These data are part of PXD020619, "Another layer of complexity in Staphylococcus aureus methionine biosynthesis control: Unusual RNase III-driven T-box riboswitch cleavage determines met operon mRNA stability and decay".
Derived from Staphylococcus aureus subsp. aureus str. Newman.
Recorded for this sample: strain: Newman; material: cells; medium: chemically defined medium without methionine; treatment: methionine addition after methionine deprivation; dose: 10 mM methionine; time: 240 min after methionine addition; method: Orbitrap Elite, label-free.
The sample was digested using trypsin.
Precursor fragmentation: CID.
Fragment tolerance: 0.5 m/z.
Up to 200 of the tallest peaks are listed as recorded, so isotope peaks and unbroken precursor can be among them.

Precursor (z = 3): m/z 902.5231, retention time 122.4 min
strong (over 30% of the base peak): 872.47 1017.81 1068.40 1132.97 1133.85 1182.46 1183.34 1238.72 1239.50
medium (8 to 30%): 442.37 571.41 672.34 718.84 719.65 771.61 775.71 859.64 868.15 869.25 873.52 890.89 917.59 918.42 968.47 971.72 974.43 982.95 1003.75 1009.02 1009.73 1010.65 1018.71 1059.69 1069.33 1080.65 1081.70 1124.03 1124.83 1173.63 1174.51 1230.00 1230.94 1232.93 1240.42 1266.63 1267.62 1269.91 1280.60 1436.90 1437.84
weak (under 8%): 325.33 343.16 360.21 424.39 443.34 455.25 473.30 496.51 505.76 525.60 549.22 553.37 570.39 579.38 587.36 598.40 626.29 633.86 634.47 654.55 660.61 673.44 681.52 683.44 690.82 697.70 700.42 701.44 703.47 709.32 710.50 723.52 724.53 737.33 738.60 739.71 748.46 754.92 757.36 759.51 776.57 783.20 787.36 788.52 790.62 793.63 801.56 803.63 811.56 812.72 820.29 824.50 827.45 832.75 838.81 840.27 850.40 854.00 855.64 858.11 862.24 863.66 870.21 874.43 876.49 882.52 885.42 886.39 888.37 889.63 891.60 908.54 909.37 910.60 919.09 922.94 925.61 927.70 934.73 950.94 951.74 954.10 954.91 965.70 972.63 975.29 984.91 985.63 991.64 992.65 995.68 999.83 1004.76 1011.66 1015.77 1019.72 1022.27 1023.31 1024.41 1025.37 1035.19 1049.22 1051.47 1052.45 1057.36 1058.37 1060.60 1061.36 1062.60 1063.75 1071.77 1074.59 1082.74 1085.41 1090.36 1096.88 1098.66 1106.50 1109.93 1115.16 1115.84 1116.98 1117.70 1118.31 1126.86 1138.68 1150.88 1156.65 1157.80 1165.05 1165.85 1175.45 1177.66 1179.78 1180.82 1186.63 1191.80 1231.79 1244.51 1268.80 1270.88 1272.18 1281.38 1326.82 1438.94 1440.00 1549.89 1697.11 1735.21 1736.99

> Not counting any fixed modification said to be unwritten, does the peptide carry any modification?
No modifications to list.

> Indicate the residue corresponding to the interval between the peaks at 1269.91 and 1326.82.
Here the gap is 56.91, a match for glycine (G) with its residue mass of 57.02.

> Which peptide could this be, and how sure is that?
TKLVETSLVNAIGISVAHTALNLNVK
Probability: 0.99
Also possible: none in contention

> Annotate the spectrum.
y3: 360.21
y4: 473.30
y5: 587.36
y6: 700.42
y7: 771.61
y9: 1009.73
y10: 1080.65
y11: 1179.78
y12: 1266.63
y14: 1436.90
y14²⁺: 718.84
y15: 1549.89
y15²⁺: 775.71
y17²⁺: 868.15
y19²⁺: 974.43
y20²⁺: 1017.81
y21²⁺: 1068.40
y22²⁺: 1132.97
y23²⁺: 1182.46
y24²⁺: 1238.72
b4: 442.37
b5: 571.41
b6: 672.34
b7: 759.51
b9: 971.72
b11: 1156.65
b12: 1269.91
b13: 1326.82
b17: 1697.11
b19²⁺: 968.47
b20²⁺: 1003.75
b25²⁺: 1280.60
y8 or b8: 872.47
y18²⁺ or b18²⁺: 917.59
b4 13C: 443.34
b6 13C: 673.44
y6 13C: 701.44
b9 13C: 972.63
y9 13C: 1010.65
y10 13C: 1081.70
b11 13C: 1157.80
y11 13C: 1180.82
y12 13C: 1267.62
b12 13C: 1270.88
y14 13C: 1437.84